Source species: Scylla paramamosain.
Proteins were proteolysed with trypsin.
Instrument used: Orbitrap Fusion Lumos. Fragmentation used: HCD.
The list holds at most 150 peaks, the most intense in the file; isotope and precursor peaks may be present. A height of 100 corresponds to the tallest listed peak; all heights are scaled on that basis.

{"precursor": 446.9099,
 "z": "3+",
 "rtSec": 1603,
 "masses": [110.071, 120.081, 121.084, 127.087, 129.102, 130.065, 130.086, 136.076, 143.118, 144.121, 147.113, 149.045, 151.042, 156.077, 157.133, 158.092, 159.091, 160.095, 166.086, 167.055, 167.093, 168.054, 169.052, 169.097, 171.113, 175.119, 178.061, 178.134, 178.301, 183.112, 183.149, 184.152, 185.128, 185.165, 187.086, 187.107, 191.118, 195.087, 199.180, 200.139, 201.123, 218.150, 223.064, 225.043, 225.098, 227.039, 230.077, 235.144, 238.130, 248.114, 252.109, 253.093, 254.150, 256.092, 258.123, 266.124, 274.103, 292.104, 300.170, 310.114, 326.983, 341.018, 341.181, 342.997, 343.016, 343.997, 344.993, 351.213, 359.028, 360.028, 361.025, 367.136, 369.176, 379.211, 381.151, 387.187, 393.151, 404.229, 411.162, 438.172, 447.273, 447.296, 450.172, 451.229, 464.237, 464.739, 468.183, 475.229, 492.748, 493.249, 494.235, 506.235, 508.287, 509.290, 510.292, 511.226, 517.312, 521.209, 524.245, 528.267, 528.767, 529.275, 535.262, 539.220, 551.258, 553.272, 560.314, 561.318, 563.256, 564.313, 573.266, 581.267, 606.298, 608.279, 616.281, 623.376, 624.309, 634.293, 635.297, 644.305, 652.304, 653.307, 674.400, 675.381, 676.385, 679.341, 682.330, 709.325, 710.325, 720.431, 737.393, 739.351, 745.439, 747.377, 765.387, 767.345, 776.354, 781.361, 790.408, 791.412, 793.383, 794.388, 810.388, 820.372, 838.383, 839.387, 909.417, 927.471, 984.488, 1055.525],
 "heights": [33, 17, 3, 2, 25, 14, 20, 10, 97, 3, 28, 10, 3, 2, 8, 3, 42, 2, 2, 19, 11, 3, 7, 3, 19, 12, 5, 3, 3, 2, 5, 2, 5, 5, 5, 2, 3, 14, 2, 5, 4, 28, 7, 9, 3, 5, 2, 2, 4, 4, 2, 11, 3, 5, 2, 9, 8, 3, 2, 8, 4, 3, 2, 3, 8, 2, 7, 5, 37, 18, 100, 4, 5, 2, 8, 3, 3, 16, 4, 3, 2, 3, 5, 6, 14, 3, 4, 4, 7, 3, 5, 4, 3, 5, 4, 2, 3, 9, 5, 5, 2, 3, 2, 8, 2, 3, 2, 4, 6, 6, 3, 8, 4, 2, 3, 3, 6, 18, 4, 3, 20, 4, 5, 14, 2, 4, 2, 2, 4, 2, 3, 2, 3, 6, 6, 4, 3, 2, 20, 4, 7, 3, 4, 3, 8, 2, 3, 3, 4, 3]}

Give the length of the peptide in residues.
Peptide length = 13 residues.

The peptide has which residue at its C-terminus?
Lysine, i.e. K.

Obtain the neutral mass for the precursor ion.
The calculation (m/z − 1.00728) × 3 returns 1337.708 Da.

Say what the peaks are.
m/z 143.118: a2
m/z 159.091: immonium W
m/z 110.071: immonium H
m/z 147.113: y1
m/z 218.150: y2
m/z 129.102: y1-H2O
m/z 130.086: y1-NH3
m/z 790.408: y7
m/z 171.113: b2
m/z 404.229: y3
m/z 675.381: y6
m/z 464.237: y8(2+)
m/z 266.124: AGH internal
m/z 310.114: GHD internal
m/z 274.103: DGT internal
m/z 381.151: AGHD internal
m/z 492.748: y9(2+)
m/z 528.267: y10(2+)
m/z 200.139: y2-H2O
m/z 256.092: DGT-H2O internal
m/z 367.136: GHDG internal
m/z 791.412: y7 isotope
m/z 984.488: y9
m/z 411.162: HDGT internal
m/z 201.123: y2-NH3
m/z 517.312: y4
m/z 144.121: a2 isotope
m/z 1055.525: y10
m/z 387.187: DGTL internal
m/z 464.739: y8(2+) isotope
m/z 493.249: y9(2+) isotope
m/z 927.471: y8
m/z 379.211: IAGH internal
m/z 528.767: y10(2+) isotope
m/z 160.095: immonium W isotope
m/z 676.385: y6 isotope

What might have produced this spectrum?
AVIAGHDGTLWAK
Match probability: 99%
Not ruled out: none

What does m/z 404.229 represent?
m/z 404.229 = y3; the last 3 residues (WAK), charge 1+.